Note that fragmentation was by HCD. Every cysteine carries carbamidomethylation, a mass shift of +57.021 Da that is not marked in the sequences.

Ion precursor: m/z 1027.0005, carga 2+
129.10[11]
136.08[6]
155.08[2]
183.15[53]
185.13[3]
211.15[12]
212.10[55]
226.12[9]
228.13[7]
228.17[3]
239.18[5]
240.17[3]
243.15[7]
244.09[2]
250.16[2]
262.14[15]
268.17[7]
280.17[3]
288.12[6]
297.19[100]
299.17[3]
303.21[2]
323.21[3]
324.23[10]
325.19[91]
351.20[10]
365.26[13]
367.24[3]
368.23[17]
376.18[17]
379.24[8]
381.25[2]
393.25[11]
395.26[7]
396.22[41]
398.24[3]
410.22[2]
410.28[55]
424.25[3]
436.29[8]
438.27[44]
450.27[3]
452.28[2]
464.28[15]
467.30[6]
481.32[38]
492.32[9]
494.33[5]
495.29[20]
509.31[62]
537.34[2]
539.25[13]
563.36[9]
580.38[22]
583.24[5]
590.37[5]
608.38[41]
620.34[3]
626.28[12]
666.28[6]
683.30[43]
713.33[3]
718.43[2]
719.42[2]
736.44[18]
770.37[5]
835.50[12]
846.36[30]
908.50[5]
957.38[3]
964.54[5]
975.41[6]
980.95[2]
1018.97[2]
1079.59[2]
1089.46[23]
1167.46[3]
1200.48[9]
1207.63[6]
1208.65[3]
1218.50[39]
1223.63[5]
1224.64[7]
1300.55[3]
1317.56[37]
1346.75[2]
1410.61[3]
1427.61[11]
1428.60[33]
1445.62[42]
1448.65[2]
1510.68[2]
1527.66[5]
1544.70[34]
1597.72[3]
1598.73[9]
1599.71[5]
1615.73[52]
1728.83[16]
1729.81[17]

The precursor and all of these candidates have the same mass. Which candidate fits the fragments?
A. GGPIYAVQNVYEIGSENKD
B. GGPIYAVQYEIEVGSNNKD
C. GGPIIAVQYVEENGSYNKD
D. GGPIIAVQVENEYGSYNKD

D fits best.

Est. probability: 99%
Annotated peaks: 136.08 (Imm-Y), 155.08 (int. GP), 183.15 (int. PI-CO), 185.13 (int. IA), 211.15 (int. PI), 212.10 (b3), 228.13 (int. VQ), 243.15 (int. NK), 244.09 (int. EN), 262.14 (y2), 268.17 (int. GPI), 297.19 (a4), 299.17 (int. AVQ), 324.23 (int. PII), 325.19 (b4), 376.18 (y3), 381.25 (int. GPII), 395.26 (int. PIIA), 398.24 (int. AVQV), 410.28 (a5), 438.27 (b5), 481.32 (a6), 494.33 (int. PIIAV), 509.31 (b6), 539.25 (y4), 580.38 (a7), 590.37 (b7-H2O), 608.38 (b7), 626.28 (y5), 666.28 (y6-NH3), 683.30 (y6), 718.43 (b8-H2O), 719.42 (b8-NH3), 736.44 (b8), 835.50 (b9), 846.36 (y7), 964.54 (b10), 975.41 (y8), 1089.46 (y9), 1200.48 (y10-H2O), 1207.63 (b12), 1218.50 (y10), 1300.55 (y11-NH3), 1317.56 (y11), 1427.61 (y12-H2O), 1428.60 (y12-NH3), 1445.62 (y12), 1527.66 (y13-NH3), 1544.70 (y13), 1597.72 (y14-H2O), 1615.73 (y14), 1728.83 (y15)